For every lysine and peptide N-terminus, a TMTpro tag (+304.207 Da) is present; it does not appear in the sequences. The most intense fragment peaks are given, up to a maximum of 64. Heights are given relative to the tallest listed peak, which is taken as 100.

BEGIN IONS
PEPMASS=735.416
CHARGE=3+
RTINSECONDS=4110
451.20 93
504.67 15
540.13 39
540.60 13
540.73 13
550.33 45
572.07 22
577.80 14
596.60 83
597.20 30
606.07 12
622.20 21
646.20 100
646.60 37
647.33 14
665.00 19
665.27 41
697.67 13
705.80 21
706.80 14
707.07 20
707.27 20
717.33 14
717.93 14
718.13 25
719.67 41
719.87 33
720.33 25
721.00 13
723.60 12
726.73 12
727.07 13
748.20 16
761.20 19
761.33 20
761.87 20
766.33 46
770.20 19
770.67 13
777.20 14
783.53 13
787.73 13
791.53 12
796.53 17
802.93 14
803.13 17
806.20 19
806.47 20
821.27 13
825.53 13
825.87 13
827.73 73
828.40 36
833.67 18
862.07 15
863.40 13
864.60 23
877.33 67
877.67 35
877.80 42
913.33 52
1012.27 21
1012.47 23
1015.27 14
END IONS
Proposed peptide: GTHFNFAIVFTDVK (high, 99%)
Mods: only the fixed ones; Elemental formula: C92[13C]14H160N20[15N]4O26; Calculated monoisotopic mass: 2203.2287 Da; Matched intensity: 44%; Backbone bonds with an ion: 9 of 13; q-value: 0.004; Taxon: Homo sapiens; Order not fixed by the main ion series: G1-H3, F4-F6
Ions assigned:
- 451.20: y1 +K
- 550.33: y2 +V
- 665.27: y3 +D
- 766.33: y4 +T
- 913.33: y5 +F
- 1012.47: y6 +V
- 803.13: y11(2+)
- 504.67: b6(2+)
- 540.13: b7(2+) +A
- 596.60: b8(2+) +I
- 646.20: b9(2+) +V
- 719.67: b10(2+) +F
- 827.73: b12(2+) +TD
- 877.33: b13(2+) +V

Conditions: This sample is of Homo sapiens origin. Sample details: material: pluripotent stem cell chromatin; extract: anti-PCGF3+5 chromatin immunoprecipitation (RIME). The peptides come from proteins digested with trypsin. Tandem mass spectra were obtained on Orbitrap Fusion Lumos by means of CID fragmentation. Low-resolution MS/MS; allow 0.5 m/z on fragment masses.